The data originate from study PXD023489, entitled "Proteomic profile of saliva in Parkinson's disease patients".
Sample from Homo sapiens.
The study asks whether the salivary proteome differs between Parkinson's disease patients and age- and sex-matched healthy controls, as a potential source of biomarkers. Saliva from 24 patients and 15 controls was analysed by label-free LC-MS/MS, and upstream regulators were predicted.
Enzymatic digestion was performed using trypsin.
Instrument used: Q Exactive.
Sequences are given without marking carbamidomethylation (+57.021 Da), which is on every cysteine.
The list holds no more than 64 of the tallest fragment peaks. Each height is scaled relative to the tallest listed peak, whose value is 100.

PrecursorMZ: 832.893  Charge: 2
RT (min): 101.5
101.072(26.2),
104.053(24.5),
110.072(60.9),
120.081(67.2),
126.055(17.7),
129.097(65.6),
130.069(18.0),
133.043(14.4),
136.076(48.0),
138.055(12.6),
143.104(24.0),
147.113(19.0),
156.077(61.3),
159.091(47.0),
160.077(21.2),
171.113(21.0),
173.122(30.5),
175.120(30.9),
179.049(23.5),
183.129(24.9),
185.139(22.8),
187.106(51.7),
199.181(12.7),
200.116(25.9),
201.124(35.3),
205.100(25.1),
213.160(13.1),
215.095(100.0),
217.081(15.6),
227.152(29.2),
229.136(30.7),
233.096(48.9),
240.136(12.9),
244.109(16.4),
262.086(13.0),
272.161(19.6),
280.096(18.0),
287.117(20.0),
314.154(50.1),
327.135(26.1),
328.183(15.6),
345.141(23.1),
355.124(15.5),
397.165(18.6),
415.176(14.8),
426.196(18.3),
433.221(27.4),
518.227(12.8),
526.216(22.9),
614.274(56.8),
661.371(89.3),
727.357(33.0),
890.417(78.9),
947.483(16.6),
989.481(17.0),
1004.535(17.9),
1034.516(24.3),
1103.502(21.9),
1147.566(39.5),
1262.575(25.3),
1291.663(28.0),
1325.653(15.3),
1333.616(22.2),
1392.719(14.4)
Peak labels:
y1 +H	156.077
y2 +M	287.117
y3 +Q	415.176
y5 +AQ	614.274
y6 +I	727.357
y7 +Y	890.417
y8 +V	989.481
y10 +GT	1147.566
y11 +D	1262.575
y12 +A	1333.616
b2 +MT	233.096
b5 +VAD	518.227
y3-H2O	397.165
y4-NH3	526.216
b3-H2O	314.154
a2	205.100
internal-TVA	272.161
internal-ADGT	345.141
immonium Q	101.072
immonium M	104.053
immonium H	110.072
immonium Y	136.076
Peptide: MTVADGTVYIAQQMH (0.99)
Molecular formula: C71H113N19O23S2
Calculated mass: 1663.7698 Da
Explained intensity: 39%
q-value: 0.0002
From protein: Carbonic anhydrase 6 (CA6, P23280)
Location: 97-111